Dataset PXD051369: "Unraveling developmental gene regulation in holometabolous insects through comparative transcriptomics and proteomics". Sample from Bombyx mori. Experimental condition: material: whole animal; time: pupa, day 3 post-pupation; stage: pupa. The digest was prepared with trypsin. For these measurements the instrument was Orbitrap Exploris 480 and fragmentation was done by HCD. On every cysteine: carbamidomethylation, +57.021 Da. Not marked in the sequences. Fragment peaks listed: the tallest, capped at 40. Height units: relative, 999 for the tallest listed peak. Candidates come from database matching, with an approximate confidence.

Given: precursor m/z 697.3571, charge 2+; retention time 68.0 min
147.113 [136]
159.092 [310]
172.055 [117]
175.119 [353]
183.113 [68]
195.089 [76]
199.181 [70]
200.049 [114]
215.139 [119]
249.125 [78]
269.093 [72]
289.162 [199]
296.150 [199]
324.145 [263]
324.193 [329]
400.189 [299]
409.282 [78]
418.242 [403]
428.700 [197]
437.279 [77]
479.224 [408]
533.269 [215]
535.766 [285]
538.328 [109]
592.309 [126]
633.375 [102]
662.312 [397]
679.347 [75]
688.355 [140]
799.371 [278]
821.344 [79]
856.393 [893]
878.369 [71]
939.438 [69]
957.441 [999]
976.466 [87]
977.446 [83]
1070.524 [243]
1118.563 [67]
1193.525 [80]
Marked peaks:
  175.119 y1
  418.242 y4
  533.269 y5
  662.312 y6
  799.371 y7
  400.189 y7++
  856.393 y8
  428.700 y8++
  957.441 y9
  479.224 y9++
  1070.524 y10
  535.766 y10++
  592.309 y11++
  324.193 b3
  437.279 b4
  538.328 b5
  976.466 b9
  939.438 y9-H2O
  183.113 a2
  409.282 a4
  688.355 p-H2O++
  195.089 int. GH
  215.139 int. LT
Possible peptides:
1. (pyro)-QVLLTGHEDGSVR (confident)
Mods: cyclisation to pyroglutamate on the N-terminus | Formula: C59H96N18O21 | Error: -0.1 ppm | Intensity explained: 75% | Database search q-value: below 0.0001 | Order not shown by the fragments: Q1-V2, G10-V12